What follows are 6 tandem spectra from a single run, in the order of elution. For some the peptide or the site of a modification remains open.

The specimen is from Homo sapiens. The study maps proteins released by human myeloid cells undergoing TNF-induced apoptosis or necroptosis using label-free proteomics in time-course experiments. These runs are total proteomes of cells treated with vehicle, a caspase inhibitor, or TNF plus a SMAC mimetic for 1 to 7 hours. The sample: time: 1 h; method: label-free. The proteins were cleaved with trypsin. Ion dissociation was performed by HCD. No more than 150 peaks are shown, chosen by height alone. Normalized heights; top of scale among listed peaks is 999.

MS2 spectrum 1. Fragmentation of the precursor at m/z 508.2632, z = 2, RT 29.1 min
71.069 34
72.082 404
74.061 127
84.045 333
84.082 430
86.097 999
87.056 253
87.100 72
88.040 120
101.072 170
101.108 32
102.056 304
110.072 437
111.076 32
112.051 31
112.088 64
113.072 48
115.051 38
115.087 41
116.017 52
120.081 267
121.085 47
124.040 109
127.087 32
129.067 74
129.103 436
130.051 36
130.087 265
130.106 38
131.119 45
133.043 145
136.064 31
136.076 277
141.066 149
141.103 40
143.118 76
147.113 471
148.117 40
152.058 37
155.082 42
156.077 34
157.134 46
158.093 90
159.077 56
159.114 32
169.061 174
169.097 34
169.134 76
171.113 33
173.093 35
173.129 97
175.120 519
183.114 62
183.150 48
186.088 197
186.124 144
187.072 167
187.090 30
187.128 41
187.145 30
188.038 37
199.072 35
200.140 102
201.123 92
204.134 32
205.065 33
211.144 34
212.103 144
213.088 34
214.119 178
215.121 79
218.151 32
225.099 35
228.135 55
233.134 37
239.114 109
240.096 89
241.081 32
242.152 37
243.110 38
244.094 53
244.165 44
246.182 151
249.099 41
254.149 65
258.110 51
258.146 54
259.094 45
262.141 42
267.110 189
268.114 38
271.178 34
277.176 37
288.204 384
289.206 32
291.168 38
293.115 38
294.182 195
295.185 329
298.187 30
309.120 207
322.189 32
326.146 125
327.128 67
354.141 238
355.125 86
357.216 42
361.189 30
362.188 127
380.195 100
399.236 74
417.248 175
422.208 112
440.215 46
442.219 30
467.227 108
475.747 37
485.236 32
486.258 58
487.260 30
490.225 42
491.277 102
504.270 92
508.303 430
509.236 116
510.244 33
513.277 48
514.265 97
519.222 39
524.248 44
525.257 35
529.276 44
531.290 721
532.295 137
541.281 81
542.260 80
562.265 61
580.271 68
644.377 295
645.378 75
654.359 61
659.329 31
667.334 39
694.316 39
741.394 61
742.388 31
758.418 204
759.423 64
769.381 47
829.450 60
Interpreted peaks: 175.120 -> y1 +R, 288.204 -> y2 +I, 417.248 -> y3 +E, 531.290 -> y4 +N, 644.377 -> y5 +I, 758.418 -> y6 +N, 829.450 -> y7 +A, 187.072 -> b2 +Q(deam)G, 258.110 -> b3 +A, 485.236 -> b5 +NI, 158.093 -> y1-17, 271.178 -> y2-17, 399.236 -> y3-18, 513.277 -> y4-18, 514.265 -> y4-17, 741.394 -> y6-17, 169.061 -> b2-18, 240.096 -> b3-18, 241.081 -> b3-17, 354.141 -> b4-18, 355.125 -> b4-17, 467.227 -> b5-18, 102.056 -> a1, 159.077 -> a2, 243.110 -> int GAN, 84.045 -> imm. E-18, 86.097 -> imm. L/I, 87.056 -> imm. N, 112.088 -> imm. R-17, 87.100 -> imm. L/I M+1, 289.206 -> y2 M+1, 532.295 -> y4 M+1, 645.378 -> y5 M+1, 759.423 -> y6 M+1
Sequence: Q(deam)GANINEIR 0.99
Precursor neutral mass: 1014.512 Da

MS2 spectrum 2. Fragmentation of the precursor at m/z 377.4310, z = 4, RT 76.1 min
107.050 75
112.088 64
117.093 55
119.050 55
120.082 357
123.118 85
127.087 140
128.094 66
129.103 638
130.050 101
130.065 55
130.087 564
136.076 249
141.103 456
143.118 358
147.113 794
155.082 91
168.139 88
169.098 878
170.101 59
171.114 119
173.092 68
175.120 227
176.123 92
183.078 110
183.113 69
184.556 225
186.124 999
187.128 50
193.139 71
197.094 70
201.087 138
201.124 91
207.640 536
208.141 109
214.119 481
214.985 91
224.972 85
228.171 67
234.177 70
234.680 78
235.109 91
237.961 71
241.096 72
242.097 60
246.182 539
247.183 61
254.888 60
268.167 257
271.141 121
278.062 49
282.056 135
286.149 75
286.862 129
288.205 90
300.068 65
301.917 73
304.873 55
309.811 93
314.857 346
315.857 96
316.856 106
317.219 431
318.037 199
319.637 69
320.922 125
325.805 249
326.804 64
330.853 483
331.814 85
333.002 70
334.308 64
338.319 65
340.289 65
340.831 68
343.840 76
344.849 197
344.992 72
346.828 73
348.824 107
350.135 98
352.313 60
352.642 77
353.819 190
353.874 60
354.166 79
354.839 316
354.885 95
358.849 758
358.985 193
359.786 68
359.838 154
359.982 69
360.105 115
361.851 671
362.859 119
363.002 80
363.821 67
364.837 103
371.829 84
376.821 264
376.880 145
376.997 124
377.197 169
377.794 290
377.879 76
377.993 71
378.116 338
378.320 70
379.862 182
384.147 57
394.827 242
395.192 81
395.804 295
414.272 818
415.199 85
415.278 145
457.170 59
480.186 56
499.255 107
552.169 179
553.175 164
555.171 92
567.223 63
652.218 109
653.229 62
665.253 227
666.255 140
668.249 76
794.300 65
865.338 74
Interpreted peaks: 147.113 -> y1 +K, 246.182 -> y2 +V, 317.219 -> y3 +A, 414.272 -> y4 +P, 207.640 -> y4^2, 214.119 -> b2 +NV, 271.141 -> b3 +G, 552.169 -> b5 +LD(fe), 665.253 -> b6 +I, 794.300 -> b7 +E, 865.338 -> b8 +A, 129.103 -> y1-18, 130.087 -> y1-17, 228.171 -> y2-18, 197.094 -> b2-17, 186.124 -> a2, 268.167 -> int VPA, 187.128 -> a2 M+1, 208.141 -> y4^2 M+1, 247.183 -> y2 M+1, 415.278 -> y4 M+1, 666.255 -> b6 M+1
Sequence: NVGLDIEAEVPAVK with an iron(III) ion in place of three protons (+52.911 Da); the site is not settled 0.90
Precursor neutral mass: 1505.695 Da

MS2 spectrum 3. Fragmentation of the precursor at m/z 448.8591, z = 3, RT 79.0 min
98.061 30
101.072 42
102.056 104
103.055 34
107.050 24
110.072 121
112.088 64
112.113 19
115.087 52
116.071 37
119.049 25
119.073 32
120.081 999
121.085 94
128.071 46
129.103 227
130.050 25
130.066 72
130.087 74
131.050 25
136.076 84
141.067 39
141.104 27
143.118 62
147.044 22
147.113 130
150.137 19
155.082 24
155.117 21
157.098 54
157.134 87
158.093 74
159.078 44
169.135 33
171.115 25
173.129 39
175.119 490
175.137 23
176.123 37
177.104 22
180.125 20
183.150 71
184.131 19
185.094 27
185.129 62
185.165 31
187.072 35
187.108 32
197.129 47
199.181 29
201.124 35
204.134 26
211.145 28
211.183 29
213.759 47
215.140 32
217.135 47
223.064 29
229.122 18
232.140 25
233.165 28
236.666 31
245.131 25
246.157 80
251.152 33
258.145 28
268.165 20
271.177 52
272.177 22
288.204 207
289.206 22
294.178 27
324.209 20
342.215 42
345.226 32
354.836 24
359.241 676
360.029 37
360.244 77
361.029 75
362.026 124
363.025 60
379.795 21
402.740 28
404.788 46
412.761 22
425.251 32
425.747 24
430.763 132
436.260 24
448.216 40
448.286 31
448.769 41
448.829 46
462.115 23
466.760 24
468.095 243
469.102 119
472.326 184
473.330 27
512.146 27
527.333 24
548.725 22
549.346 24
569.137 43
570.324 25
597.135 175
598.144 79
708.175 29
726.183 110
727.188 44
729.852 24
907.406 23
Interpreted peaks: 175.119 -> y1 +R, 288.204 -> y2 +L, 359.241 -> y3 +A, 180.125 -> y3^2, 472.326 -> y4 +L, 236.666 -> y4^2, 187.072 -> b2 +AD, 468.095 -> b4 +VE(fe), 597.135 -> b5 +E, 726.183 -> b6 +E, 158.093 -> y1-17, 271.177 -> y2-17, 342.215 -> y3-17, 708.175 -> b6-18, 159.078 -> a2, 258.145 -> a3, 157.134 -> int LA-28, 185.129 -> int LA, 102.056 -> imm. E, 112.088 -> imm. R-17, 120.081 -> imm. F, 121.085 -> imm. F M+1, 176.123 -> y1 M+1, 272.177 -> y2-17 M+1, 289.206 -> y2 M+1, 360.244 -> y3 M+1, 469.102 -> b4 M+1, 473.330 -> y4 M+1, 598.144 -> b5 M+1, 727.188 -> b6 M+1
Sequence: ADVEEEFLALR with an iron(III) ion in place of three protons (+52.911 Da); the site is not settled 0.90
Precursor neutral mass: 1343.555 Da

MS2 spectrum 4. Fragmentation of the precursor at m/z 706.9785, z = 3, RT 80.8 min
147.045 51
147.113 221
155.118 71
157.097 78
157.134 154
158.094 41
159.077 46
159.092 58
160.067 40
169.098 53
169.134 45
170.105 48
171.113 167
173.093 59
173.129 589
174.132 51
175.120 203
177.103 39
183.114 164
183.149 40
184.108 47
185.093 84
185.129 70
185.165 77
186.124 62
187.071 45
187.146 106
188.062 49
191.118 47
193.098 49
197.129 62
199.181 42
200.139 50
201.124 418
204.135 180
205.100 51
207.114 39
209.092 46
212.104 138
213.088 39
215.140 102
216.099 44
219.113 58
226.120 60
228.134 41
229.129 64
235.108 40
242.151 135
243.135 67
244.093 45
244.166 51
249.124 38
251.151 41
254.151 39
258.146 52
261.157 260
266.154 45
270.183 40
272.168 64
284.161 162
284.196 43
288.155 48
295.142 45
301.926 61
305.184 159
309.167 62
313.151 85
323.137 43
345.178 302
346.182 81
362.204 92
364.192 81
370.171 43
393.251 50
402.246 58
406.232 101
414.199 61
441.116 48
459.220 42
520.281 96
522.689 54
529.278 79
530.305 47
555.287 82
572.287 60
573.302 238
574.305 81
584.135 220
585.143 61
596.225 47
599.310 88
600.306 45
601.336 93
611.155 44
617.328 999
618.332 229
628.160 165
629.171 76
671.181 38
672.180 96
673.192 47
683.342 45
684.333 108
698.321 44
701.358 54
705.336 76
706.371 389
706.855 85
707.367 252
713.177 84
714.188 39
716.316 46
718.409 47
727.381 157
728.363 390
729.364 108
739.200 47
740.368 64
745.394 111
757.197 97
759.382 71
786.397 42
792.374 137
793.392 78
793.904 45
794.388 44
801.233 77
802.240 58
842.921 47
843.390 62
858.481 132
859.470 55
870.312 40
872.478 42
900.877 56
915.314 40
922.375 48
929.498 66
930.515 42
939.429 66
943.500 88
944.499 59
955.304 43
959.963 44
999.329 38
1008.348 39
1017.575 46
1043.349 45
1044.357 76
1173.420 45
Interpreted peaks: 147.113 -> y1 +K, 204.135 -> y2 +G, 305.184 -> y3 +T, 406.232 -> y4 +T, 520.281 -> y5 +N, 617.328 -> y6 +P, 309.167 -> y6^2, 745.394 -> y7 +Q, 858.481 -> y8 +I, 929.498 -> y9 +A, 201.124 -> b2 +VT, 801.233 -> b7, 1043.349 -> b9 +LE, 186.124 -> y2-18, 288.155 -> y3-17, 599.310 -> y6-18, 600.306 -> y6-17, 727.381 -> y7-18, 728.363 -> y7-17, 364.192 -> y7-18^2, 900.877 -> y16-17^2, 183.114 -> b2-18, 284.161 -> b3-18, 173.129 -> a2, 157.134 -> int AI-28, 159.077 -> int TG, 184.108 -> int PN-28, 185.129 -> int AI, 191.118 -> int FA-28, 212.104 -> int PN, 215.140 -> int EL-28, 216.099 -> int NT, 219.113 -> int FA, 226.120 -> int QP, 242.151 -> int IQ, 243.135 -> int EL, 295.142 -> int PNT-18, 313.151 -> int PNT, 414.199 -> int PNTT, 174.132 -> a2 M+1, 618.332 -> y6 M+1, 729.364 -> y7-17 M+1, 802.240 -> b7 M+1
Sequence: VTTMDAELEFAIQPNTTGK with an iron(III) ion in place of three protons (+52.911 Da) (unlocalised) 0.90
Precursor neutral mass: 2117.914 Da

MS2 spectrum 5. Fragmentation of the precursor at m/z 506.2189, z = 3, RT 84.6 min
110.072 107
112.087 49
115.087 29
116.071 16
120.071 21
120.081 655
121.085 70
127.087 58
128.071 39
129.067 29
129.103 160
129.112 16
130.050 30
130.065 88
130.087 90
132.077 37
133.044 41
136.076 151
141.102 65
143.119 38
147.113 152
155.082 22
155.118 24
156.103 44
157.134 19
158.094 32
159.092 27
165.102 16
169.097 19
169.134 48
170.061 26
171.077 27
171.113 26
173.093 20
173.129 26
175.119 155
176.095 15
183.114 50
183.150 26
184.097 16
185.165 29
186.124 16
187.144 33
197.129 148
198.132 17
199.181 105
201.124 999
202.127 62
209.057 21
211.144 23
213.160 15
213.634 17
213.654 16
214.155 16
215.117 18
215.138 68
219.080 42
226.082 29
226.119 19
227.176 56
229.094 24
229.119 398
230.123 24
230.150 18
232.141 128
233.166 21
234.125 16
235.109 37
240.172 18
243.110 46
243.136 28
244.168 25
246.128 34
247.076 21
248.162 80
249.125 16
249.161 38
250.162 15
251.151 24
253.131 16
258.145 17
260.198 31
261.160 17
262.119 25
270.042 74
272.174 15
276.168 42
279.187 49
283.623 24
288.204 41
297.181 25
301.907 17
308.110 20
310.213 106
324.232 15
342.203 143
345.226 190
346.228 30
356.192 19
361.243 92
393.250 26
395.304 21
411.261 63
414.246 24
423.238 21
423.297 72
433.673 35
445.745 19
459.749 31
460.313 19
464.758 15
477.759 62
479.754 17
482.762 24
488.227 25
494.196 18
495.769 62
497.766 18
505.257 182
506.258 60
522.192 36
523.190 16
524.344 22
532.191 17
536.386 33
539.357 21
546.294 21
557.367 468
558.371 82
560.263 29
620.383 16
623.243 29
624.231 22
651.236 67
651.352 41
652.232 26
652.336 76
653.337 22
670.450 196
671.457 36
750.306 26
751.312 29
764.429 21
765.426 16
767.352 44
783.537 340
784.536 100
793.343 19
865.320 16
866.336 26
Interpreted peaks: 175.119 -> y1 +R, 232.141 -> y2 +G, 345.226 -> y3 +I, 253.131 -> y4^2 +C(cam), 767.352 -> y6 +DF, 243.110 -> b2 +NQ, 356.192 -> b3 +L, 651.236 -> b5 +LE(fe), 750.306 -> b6 +V, 158.094 -> y1-17, 488.227 -> y4-17, 226.082 -> b2-17, 215.117 -> a2, 112.087 -> imm. R-17, 120.081 -> imm. F, 129.112 -> imm. R, 133.044 -> imm. C(cam), 121.085 -> imm. F M+1, 346.228 -> y3 M+1
Sequence: NQLLEVDFC(cam)IGR plus an iron(III) ion in place of three protons (+52.911 Da), site not determined 0.75
Precursor neutral mass: 1515.635 Da

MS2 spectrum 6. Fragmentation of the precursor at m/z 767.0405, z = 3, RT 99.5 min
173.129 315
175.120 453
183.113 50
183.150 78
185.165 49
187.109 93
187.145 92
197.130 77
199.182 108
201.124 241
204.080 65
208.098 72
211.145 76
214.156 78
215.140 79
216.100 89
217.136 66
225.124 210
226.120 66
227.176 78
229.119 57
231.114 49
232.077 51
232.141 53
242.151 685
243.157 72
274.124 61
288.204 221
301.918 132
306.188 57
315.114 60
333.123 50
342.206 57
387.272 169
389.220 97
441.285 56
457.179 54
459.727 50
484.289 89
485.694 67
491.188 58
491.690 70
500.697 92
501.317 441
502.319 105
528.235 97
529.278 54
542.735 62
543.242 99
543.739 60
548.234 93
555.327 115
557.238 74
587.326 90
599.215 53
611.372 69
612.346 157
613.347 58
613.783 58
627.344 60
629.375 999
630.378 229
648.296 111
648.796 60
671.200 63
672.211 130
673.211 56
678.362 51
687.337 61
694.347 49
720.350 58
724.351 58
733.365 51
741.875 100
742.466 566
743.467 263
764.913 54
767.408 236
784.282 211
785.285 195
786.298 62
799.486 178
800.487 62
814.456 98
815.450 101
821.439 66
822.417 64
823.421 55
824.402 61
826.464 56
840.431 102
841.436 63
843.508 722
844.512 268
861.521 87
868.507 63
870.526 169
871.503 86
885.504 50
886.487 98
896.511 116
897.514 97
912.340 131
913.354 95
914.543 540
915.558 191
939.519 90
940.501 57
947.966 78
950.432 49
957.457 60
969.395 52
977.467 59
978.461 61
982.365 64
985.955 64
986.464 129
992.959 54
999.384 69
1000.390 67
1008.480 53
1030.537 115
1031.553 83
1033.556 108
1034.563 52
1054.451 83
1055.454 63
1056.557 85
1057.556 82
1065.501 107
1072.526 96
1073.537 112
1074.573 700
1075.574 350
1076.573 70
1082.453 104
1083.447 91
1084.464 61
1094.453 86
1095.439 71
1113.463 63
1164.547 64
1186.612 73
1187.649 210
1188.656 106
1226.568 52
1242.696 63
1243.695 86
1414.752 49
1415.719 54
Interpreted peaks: 175.120 -> y1 +R, 288.204 -> y2 +L, 387.272 -> y3 +V, 501.317 -> y4 +N, 629.375 -> y5 +Q, 742.466 -> y6 +L, 843.508 -> y7 +T, 914.543 -> y8 +A, 1074.573 -> y9 +C(cam), 1187.649 -> y10 +L, 242.151 -> b2 +IQ, 389.220 -> b3 +F, 671.200 -> b5 +ND(fe), 784.282 -> b6 +L, 912.340 -> b7 +Q, 999.384 -> b8 +S, 484.289 -> y4-17, 612.346 -> y5-17, 1056.557 -> y9-18, 529.278 -> y9-17^2, 225.124 -> b2-17, 1094.453 -> b9-18, 1095.439 -> b9-17, 214.156 -> a2, 173.129 -> int SL-28, 183.113 -> int SL-18, 187.145 -> int TL-28, 197.130 -> int TL-18, 199.182 -> int LL-28, 201.124 -> int SL, 204.080 -> int C(cam)A-28, 215.140 -> int TL, 216.100 -> int QS, 227.176 -> int LL, 232.077 -> int C(cam)A, 274.124 -> int LC(cam), 315.114 -> int C(cam)AT-18, 333.123 -> int C(cam)AT, 243.157 -> b2 M+1, 502.319 -> y4 M+1, 613.347 -> y5-17 M+1, 630.378 -> y5 M+1, 743.467 -> y6 M+1, 785.285 -> b6 M+1, 844.512 -> y7 M+1, 1000.390 -> b8 M+1, 1057.556 -> y9-18 M+1, 1075.574 -> y9 M+1, 1076.573 -> y9 M+2, 1188.656 -> y10 M+1
Sequence: IQFNDLQSLLC(cam)ATLQNVLR with an iron(III) ion in place of three protons (+52.911 Da); the site is not settled 0.90
Precursor neutral mass: 2298.100 Da